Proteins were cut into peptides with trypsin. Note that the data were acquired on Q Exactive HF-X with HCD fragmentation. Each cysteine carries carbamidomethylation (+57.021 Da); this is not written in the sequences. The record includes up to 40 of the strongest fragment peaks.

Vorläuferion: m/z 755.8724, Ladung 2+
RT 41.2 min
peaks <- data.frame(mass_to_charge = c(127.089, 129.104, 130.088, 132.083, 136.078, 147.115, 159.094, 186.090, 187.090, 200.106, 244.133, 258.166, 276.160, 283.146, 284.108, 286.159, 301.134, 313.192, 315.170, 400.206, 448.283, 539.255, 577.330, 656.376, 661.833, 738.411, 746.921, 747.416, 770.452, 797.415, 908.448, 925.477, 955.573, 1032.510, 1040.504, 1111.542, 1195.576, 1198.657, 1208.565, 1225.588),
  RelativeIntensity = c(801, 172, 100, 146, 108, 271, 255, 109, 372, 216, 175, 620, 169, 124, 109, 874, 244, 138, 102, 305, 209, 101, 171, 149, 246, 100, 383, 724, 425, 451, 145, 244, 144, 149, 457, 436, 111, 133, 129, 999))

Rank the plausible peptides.
VWNADQGYESTLK
Reliability: firm

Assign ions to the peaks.
129.104 is y1-H2O, 130.088 is y1-NH3, 136.078 is Y immonium, 147.115 is y1, 159.094 is W immonium, 186.090 is internal-NA, 258.166 is a2, 286.159 is b2, 301.134 is internal-WN, 400.206 is b3, 448.283 is y4, 577.330 is y5, 797.415 is y7, 908.448 is y8-NH3, 925.477 is y8, 1040.504 is y9, 1111.542 is y10, 1208.565 is y11-NH3, 1225.588 is y11

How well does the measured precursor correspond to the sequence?
Using the theoretical m/z of 755.8623, one obtains an error of +13.4 ppm.

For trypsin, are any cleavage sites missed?
Zero missed sites.

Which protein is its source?
Aldo/keto reductase (CNY62_03035, A0A1D2L5Q5, Brochothrix thermosphacta), residues 78 to 90 (not unique: other genes encoding it, 1).